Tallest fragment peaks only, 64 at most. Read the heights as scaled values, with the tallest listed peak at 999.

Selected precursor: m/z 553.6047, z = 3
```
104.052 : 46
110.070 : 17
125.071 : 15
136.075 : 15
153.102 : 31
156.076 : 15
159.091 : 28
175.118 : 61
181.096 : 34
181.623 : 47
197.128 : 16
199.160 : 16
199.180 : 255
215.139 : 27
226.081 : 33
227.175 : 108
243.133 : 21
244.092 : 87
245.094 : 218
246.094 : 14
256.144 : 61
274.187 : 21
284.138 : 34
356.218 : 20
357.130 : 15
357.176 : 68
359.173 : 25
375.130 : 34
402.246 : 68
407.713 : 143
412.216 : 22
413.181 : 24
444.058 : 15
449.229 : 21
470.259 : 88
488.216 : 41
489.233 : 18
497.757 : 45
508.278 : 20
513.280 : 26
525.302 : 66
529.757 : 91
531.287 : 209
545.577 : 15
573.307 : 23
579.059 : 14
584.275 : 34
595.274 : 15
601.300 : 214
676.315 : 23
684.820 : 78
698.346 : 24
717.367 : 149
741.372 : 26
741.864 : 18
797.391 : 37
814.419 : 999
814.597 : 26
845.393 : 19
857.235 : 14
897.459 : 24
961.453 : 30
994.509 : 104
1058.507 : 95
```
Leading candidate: LLENMPM(+15.99)PWEQVR
Match probability: 0.99
Backbone bonds with an ion: 11 of 12
Assigned peaks: Imm-M (104.052), Imm-W (159.091), y1 (175.118), a2 (199.180), int LE-CO (215.139), int EN-H2O (226.081), b2 (227.175), int LE (243.133), int EN (244.092), int PM(+15.99) (245.094), int PW-CO (256.144), y2 (274.187), int PW (284.138), b3 (356.218), int LEN (357.176), int ENM (375.130), y3 (402.246), y6^2 (407.713), int PWE (413.181), b4 (470.259), int LENM (488.216), y8-CH4SO^2 (497.757), y4-H2O (513.280), y8^2 (529.757), y4 (531.287), a5 (573.307), b5-NH3 (584.275), y9^2 (595.274), b5 (601.300), b6 (698.346), y5 (717.367), y6-NH3 (797.391), y6 (814.419), b7 (845.393), y7-CH4SO (897.459), y7 (961.453), y8-CH4SO (994.509), y8 (1058.507)

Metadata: Species of origin: Arabidopsis thaliana. Sample conditions: genotype: DCS3 overexpression (HA tag); treatment: immunoprecipitation bait DCS3 (HA tag). Cleavage enzyme: trypsin. Peptides were fragmented with HCD and the spectra were recorded on Orbitrap Fusion.